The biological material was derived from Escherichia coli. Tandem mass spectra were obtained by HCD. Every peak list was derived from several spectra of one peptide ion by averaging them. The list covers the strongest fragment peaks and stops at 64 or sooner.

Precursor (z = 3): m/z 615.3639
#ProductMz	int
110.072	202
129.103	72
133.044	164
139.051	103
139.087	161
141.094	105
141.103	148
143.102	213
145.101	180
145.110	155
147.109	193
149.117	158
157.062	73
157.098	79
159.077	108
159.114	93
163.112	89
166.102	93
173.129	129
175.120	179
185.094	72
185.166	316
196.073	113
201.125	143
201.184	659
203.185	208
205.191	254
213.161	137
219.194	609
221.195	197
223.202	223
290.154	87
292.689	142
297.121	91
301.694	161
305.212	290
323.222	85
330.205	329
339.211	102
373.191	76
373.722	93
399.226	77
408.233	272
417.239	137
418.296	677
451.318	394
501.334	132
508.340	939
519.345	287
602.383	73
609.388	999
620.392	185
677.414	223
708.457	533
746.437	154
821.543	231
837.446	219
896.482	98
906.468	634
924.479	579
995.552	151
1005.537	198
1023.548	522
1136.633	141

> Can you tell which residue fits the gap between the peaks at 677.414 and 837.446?
It works out to 160.032, which fits cysteine (C) with carbamidomethylation (residue mass 160.031).

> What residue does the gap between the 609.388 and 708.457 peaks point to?
Gap: 99.069 | Match: valine (V) | Residue mass: 99.068

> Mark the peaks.
y3 at 609.388, y2 at 508.340, b1 at 418.296, b6-18 at 906.468, b6 at 924.479, y4 at 708.457, b7 at 1023.548, y1 at 451.318, int(VI-28) at 185.166, intact tag at 305.212, b2 at 519.345, y5 at 821.543, b4 at 677.414, b5 at 837.446, b7-18 at 1005.537, b3 at 620.392, Imm-C(cam) at 133.044, a7 at 995.552, int(VT) at 201.125, b8 at 1136.633, int(VI) at 213.161, b2-18 at 501.334, int(VT-28) at 173.129, int(TG) at 159.077, a6 at 896.482, b3-18 at 602.383

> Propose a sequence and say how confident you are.
(+304.21)-LTTGC(+57.02)SVIVTGK(+304.21)
P(correct): 0.99
Other possibilities: n/a

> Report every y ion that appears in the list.
y1, y2, y3, y4 and y5.